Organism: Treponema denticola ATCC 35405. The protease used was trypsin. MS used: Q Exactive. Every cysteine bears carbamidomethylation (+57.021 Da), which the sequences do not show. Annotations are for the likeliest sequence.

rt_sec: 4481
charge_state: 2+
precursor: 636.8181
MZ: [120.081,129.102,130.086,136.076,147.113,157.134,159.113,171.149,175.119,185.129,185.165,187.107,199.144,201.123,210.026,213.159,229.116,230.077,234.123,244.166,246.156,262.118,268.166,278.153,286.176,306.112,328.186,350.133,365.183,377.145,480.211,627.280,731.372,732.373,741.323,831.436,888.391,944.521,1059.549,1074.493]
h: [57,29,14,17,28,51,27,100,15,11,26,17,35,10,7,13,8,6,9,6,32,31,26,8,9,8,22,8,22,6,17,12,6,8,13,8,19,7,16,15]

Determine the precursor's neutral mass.
1271.622 Da, which is the difference m/z − 1.00728 multiplied by 2.

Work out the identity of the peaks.
147.113	y1
278.153	y2
365.183	y3
480.211	y4
627.280	y5
741.323	y6
888.391	y7
1074.493	y9
199.144	b2
286.176	b3
129.102	y1-H2O
130.086	y1-NH3
268.166	b3-H2O
171.149	a2
159.113	int VS-CO
187.107	int VS
234.123	int FN-CO
262.118	int FN
350.133	int FDS
377.145	int NFD
120.081	immonium F

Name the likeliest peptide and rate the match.
VVSVFNFDSMK - very strong, 99%

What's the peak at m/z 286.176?
m/z 286.176 is identified as b3, representing the first 3 residues (VVS), charge 1+.

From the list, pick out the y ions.
y1, y2, y3, y4, y5, y6, y7 and y9.

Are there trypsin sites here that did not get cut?
Count: 0.

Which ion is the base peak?
The annotation at m/z 171.149 is a2, which stands for the first 2 residues (VV), charge 1+, minus CO.